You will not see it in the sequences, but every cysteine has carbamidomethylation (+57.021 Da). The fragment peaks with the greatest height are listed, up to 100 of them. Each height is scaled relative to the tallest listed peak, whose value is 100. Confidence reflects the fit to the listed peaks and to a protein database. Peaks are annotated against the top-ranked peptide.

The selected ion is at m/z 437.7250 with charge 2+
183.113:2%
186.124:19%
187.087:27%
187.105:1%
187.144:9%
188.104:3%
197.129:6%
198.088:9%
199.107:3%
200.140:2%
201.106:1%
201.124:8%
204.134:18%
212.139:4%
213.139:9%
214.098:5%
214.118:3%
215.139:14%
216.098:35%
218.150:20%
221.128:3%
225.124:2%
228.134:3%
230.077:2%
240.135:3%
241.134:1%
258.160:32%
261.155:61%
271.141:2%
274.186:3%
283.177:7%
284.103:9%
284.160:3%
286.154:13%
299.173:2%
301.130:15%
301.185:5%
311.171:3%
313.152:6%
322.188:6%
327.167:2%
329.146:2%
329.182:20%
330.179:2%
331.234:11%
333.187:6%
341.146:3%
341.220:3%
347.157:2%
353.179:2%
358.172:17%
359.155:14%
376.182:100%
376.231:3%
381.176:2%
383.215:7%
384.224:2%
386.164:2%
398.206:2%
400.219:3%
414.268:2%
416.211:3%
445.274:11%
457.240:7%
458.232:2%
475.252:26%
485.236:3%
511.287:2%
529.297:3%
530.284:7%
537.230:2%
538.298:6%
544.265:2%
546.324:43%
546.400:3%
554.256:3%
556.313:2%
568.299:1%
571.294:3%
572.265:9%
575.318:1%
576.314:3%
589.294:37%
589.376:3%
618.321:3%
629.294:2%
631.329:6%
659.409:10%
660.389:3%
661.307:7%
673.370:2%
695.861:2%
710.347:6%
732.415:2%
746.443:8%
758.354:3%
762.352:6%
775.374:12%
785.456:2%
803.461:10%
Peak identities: y2 at 204.134, y3 at 261.155, y4 at 376.182, y5 at 475.252, y6 at 589.294, y7 at 775.374, b2 at 286.154, y2-H2O at 186.124, y2-NH3 at 187.105, y4-H2O at 358.172, y4-NH3 at 359.155, y6-NH3 at 572.265, a2 at 258.160, N(deam)GG internal at 230.077, NVN(deam) internal at 329.146, NVN(deam)G internal at 386.164
Interpretation: VWNVN(deam)GGK (very strong)
Chemical formula: C39H59N11O12
Calculated monoisotopic mass: 873.4345 Da
Precursor error: +1.1 ppm
Bonds covered: 6 of 7
Source protein: Antigen LACK (LMXM_28_2740, E8NHN2)
Position in protein: 178-185
Precursor neutral mass: 873.435 Da

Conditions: Species sampled: Leishmania mexicana MHOM/GT/2001/U1103. The sample: strain: MHOM/GT/2001/U1103 Cas9 T7; material: flagellar skeletons (axonemes) of promastigotes; genotype: parental (Cas9 T7); extract: detergent- and salt-insoluble flagellar skeleton fraction. The proteins underwent trypsin digestion. Instrument: Q Exactive; fragmentation: HCD.